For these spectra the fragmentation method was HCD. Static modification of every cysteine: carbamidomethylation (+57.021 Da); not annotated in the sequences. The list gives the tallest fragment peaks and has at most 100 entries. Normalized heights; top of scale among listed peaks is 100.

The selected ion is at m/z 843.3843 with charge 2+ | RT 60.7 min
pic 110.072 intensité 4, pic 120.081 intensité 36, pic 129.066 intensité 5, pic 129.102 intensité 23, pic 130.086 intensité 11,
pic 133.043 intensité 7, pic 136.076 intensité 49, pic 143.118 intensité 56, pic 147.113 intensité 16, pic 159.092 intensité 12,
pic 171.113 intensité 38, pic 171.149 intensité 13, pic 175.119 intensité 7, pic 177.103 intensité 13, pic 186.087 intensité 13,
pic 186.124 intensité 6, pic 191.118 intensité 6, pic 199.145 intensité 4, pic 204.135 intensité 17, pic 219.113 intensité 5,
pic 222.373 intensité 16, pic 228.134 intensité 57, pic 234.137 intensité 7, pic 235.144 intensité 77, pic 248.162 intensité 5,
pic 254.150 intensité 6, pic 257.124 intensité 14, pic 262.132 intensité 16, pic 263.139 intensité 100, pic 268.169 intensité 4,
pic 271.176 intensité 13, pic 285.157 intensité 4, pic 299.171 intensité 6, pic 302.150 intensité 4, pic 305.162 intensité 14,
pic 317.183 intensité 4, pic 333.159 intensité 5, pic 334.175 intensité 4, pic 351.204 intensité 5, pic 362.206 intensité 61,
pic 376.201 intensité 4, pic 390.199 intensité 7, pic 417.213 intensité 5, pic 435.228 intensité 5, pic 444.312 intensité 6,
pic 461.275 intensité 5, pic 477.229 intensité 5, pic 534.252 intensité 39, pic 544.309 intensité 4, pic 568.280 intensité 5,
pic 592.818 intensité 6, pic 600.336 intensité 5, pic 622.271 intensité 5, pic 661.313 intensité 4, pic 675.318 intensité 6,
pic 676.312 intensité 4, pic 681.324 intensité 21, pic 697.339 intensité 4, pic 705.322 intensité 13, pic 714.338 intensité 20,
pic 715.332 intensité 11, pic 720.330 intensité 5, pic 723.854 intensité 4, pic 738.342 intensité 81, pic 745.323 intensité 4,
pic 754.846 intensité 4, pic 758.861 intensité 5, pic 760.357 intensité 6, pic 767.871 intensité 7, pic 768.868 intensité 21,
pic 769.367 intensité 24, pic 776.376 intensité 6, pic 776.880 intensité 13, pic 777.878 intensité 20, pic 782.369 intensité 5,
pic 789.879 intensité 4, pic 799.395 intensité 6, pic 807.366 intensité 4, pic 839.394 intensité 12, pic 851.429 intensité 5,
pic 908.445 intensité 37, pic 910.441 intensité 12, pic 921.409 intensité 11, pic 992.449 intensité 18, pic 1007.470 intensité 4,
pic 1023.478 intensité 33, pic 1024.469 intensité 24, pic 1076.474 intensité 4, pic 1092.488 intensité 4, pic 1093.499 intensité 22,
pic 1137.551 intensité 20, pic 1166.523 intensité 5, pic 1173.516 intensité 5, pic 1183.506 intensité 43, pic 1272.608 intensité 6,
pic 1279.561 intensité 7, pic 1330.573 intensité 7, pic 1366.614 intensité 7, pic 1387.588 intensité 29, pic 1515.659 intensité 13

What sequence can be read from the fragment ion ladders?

A neutral mass of 1684.754 Da follows from the precursor at m/z 843.3843 with charge 2+.

y ions read from the C-terminal end; the starting point is water plus a proton (19.018):
y1 147.113: +128.095 = K
y2 248.162: +101.049 = T
y3 362.206: +114.044 = N
y4 477.229: +115.023 = D
y5 534.252: +57.023 = G
y6 681.324: +147.072 = F
y7 738.342: +57.018 = G
y8 851.429: +113.087 = L/I
y9 908.445: +57.016 = G
y10 1023.478: +115.033 = D
y11 1183.506: +160.028 = C(+57.02)
y12 1330.573: +147.067 = F
y13 1387.588: +57.015 = G
y(n) 1515.659: +128.071 = possibly Q, or A + G (order not shown)
How far from the last y ion to MH+? 170.10 = possibly A + V, or G + L/I (order not shown)

Here is the b series, read from the N-terminus and starting from a proton (1.007):
b2 171.113: +170.106 = possibly A + V, or G + L/I (order not shown)
b3 228.134: +57.021 = G
b4 299.171: +71.037 = A

The steps fix {170.106}GAGFCDGLGFGDNTK, where a mass stands for residues that they leave open. Any L could be I.

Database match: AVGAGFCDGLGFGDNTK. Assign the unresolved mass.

The gap of 170.106 is AV, calculated 170.106.
Whole peptide: calculated 1684.752 Da, measured 1684.754.

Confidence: confident, 99%
Peak identities:
* 120.081 = F immonium
* 129.066 = internal GA
* 129.102 = y1-H2O
* 130.086 = y1-NH3
* 133.043 = C(cam) immonium
* 143.118 = a2
* 147.113 = y1
* 171.113 = b2
* 186.087 = internal GAG
* 228.134 = b3
* 248.162 = y2
* 271.176 = a4
* 285.157 = internal VGAG
* 299.171 = b4
* 333.159 = internal GAGF
* 362.206 = y3
* 417.213 = y8-H2O^2+
* 477.229 = y4
* 534.252 = y5
* 681.324 = y6
* 720.330 = y7-H2O
* 738.342 = y7
* 851.429 = y8
* 908.445 = y9
* 1023.478 = y10
* 1183.506 = y11
* 1330.573 = y12
* 1387.588 = y13
* 1515.659 = y15